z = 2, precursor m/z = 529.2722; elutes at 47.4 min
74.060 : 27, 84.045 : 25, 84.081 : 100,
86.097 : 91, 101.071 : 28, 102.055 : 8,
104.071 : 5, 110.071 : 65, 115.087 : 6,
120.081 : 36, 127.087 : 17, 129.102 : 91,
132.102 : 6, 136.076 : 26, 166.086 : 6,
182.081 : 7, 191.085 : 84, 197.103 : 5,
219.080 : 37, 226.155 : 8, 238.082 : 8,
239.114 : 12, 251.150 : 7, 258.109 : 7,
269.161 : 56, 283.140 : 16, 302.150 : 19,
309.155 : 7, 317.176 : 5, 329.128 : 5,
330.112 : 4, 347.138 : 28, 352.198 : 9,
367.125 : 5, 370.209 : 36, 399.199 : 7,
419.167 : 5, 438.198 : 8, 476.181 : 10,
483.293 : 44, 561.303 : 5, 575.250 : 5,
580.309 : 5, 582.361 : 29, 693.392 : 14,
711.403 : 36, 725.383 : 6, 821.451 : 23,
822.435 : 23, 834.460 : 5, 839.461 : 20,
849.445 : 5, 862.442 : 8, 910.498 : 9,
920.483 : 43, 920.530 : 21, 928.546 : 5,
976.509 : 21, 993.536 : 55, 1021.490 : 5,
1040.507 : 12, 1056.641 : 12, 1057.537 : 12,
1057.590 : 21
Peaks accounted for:
y1+ 132.10
y2+ 269.16
y3+ 370.21
y4+ 483.29
y5+ 582.36
y6+ 711.40
y7+ 839.46
y8+ 910.50
b2+ 219.08
b3+ 347.14
b4+ 476.18
b5+ 575.25
y2-H2O+ 251.15
y3-H2O+ 352.20
y6-H2O+ 693.39
y7-H2O+ 821.45
y7-NH3+ 822.44
b3-CH4SO+ 283.14
b3-H2O+ 329.13
b3-NH3+ 330.11
b7-CH4SO+ 725.38
b8-CH4SO+ 862.44
a2+ 191.09
precursor+ 1057.54
internal TH 239.11
internal QE 258.11
Imm-T 74.06
Imm-E-H2O 84.05
Imm-L/I 86.10
Imm-Q 101.07
Imm-E 102.06
Imm-H 110.07
Proposed sequence: M[+15.9949]AQEVLTHL
Confidence: confident, 99%
Backbone bonds with an ion: 8 of 8 | Taxon: Homo sapiens

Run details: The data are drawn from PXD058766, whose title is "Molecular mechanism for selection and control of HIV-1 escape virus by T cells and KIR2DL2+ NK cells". Organisms in this study: Homo sapiens and Human immunodeficiency virus 1. No protease was used to prepare these peptides. The peptides were measured on Q Exactive HF.